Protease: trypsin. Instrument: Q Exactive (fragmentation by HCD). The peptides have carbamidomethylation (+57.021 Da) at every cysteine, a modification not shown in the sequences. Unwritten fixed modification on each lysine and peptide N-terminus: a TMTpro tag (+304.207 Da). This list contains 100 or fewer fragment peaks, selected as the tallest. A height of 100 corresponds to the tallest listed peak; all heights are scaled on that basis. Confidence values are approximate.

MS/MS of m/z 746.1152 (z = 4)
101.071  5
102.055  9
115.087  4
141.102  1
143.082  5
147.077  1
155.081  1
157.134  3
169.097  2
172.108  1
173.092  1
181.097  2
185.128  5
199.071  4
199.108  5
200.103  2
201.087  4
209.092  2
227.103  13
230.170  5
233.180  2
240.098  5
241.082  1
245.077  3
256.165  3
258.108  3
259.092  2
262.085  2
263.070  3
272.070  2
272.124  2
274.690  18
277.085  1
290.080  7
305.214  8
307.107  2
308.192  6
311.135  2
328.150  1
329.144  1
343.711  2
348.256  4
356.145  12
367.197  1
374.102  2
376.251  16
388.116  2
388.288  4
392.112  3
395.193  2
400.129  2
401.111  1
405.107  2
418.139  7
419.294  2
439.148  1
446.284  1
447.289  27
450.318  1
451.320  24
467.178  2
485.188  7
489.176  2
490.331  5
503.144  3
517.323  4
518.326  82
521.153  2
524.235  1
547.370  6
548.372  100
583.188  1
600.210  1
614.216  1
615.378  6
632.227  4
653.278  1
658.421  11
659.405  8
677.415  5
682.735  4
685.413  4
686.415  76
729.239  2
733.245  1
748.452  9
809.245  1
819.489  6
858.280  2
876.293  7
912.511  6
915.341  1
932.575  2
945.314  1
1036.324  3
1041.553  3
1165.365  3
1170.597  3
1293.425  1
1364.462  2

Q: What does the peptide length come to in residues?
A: Residues: 22.

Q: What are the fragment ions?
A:
101.071 → immonium Q
102.055 → immonium E
115.087 → int AA-CO
141.102 → int AP-CO
143.082 → int AA
157.134 → int AL-CO
169.097 → int AP
172.108 → int QA-CO
173.092 → int AE-CO
185.128 → int AL
199.108 → int PE-CO
200.103 → int QA
201.087 → int AE
209.092 → int PE-H2O
227.103 → int PE
240.098 → int EQ-H2O
241.082 → int EE-H2O
245.077 → int DE
256.165 → int ALA
258.108 → int EQ
259.092 → int EE
262.085 → int EC-CO
263.070 → int M(ox)D
272.070 → int EC-H2O
272.124 → int AAE
274.690 → y2++
277.085 → int EM(ox)
290.080 → int EC
305.214 → cleaved tag
311.135 → int EQA-H2O
329.144 → int EQA
348.256 → a1
356.145 → int PEE
374.102 → int EM(ox)D-H2O
376.251 → b1
392.112 → int EM(ox)D
395.193 → int PAPE
400.129 → int CEQ-H2O
405.107 → int DEC
418.139 → int CEQ
419.294 → a2
447.289 → b2
451.320 → y1
485.188 → int PEEE
489.176 → int CEQA
490.331 → a3
518.326 → b3
521.153 → int EEM(ox)D
524.235 → int PAPEE
548.372 → y2
615.378 → b4
632.227 → int PEEEM(ox)
653.278 → int PAPEEE
658.421 → a5
659.405 → y3-H2O
677.415 → y3
686.415 → b5
748.452 → y4
819.489 → y5
912.511 → b7
932.575 → y6
1041.553 → b8
1170.597 → b9

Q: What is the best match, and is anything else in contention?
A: AAAPAPEEEM(ox)DECEQALAAEPK
Estimated confidence: very high

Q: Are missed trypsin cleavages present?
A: It has none.

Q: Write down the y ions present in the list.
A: y1, y2, y3, y4, y5 and y6.